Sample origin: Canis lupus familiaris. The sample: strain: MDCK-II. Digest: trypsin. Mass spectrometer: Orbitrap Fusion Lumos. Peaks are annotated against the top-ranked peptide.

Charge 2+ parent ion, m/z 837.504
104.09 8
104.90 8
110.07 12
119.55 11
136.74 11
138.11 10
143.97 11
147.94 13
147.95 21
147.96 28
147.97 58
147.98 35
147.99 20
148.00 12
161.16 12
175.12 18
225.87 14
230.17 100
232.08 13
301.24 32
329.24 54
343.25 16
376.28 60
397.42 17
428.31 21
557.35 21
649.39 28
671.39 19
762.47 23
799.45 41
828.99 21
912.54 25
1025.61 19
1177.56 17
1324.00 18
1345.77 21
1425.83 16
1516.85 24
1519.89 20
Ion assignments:
- y1, 376.28
- y3, 649.39
- y4, 762.47
- y10, 1345.77
- b1, 329.24
- b2, 428.31
- b3, 557.35
- b4, 671.39
- b6, 799.45
- b7, 912.54
- b8, 1025.61
- a1, 301.24
- prec-NH3^2+, 828.99
- tag ion, 230.17
Matches:
1) (+229.16)-VVENGALLSWK(+229.16), 99%
Mods: a TMT 6/10/11-plex tag on the N-terminus and a TMT 6/10/11-plex tag on K11 | Formula: C72[13C]8H130N16[15N]2O20 | Calculated monoisotopic mass: 1672.9918 Da | Explained intensity: 52% | Cleavages seen: 8 of 10 | Measured neutral mass: 1672.993 Da | Residues the ladder does not order: G5-A6, S9-W10